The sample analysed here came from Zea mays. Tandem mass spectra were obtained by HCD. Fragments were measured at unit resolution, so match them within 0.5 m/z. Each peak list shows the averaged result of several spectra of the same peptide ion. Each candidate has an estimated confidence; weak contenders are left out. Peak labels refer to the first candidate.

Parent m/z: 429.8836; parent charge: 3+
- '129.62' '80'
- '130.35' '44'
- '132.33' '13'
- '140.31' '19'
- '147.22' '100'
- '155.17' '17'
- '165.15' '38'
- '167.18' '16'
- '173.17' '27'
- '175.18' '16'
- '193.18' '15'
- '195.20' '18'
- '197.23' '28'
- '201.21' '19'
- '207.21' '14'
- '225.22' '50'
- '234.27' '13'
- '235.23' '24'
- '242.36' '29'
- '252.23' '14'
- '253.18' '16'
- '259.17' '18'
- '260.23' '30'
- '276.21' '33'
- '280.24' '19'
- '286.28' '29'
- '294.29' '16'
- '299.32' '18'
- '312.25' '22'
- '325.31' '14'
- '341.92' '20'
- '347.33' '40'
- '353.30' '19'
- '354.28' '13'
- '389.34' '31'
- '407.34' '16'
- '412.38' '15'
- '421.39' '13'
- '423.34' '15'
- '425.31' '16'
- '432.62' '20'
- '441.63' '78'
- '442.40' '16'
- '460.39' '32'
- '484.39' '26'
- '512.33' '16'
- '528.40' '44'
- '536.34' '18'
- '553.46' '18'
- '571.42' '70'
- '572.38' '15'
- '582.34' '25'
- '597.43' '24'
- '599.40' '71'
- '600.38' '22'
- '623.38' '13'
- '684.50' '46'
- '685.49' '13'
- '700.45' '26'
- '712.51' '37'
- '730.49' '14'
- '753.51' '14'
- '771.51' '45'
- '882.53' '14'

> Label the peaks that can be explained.
147.22,y1
259.17,b2-NH3 or b4^2
260.23,y2
276.21,b2
347.33,y3
389.34,b3
484.39,y4
571.42,y5 or b10^2
700.45,y6
771.51,y7
882.53,y8-NH3

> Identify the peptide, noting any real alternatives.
{"M[Oxidation]QLQAESHSLK": "99%"}